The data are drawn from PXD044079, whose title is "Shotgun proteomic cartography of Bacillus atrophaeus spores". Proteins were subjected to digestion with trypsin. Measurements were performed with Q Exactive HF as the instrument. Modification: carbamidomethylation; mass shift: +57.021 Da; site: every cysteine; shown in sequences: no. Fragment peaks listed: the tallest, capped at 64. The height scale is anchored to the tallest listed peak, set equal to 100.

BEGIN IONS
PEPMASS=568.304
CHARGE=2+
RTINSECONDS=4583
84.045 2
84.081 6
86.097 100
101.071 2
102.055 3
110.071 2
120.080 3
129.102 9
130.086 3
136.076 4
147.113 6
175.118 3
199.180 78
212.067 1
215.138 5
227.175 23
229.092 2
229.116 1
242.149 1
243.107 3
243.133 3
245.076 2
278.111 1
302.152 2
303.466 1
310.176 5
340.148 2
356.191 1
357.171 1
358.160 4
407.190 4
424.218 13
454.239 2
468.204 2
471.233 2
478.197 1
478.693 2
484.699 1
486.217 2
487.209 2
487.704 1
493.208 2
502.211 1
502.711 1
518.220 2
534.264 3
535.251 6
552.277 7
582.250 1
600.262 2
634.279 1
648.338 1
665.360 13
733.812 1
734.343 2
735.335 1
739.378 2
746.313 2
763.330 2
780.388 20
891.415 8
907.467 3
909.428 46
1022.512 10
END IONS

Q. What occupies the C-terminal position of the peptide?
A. Lysine, symbol K.

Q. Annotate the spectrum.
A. y1 = 147.113; y2 = 310.176; y3 = 424.218; y4 = 552.277; y5 = 665.360; y6 = 780.388; y7 = 909.428; y8 = 1022.512; b2 = 227.175; y1-18 = 129.102; y1-17 = 130.086; y3-17 = 407.190; y4-18 = 534.264; y4-17 = 535.251; y5-17 = 648.338; y7-18 = 891.415; a2 = 199.180; int(LE-28) = 215.138; int(DL) = 229.116; int(LQ) = 242.149; int(QN) = 243.107; int(LE) = 243.133; int(ED) = 245.076; int(NY) = 278.111; int(LED-18) = 340.148; int(LQN) = 356.191; int(LED) = 358.160; int(EDLQ) = 486.217; imm(E-18) = 84.045; imm(K-17) = 84.081; imm(L/I) = 86.097; imm(Q) = 101.071; imm(E) = 102.055; imm(Y) = 136.076

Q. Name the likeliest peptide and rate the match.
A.
1. LLEDLQNYK [almost certain]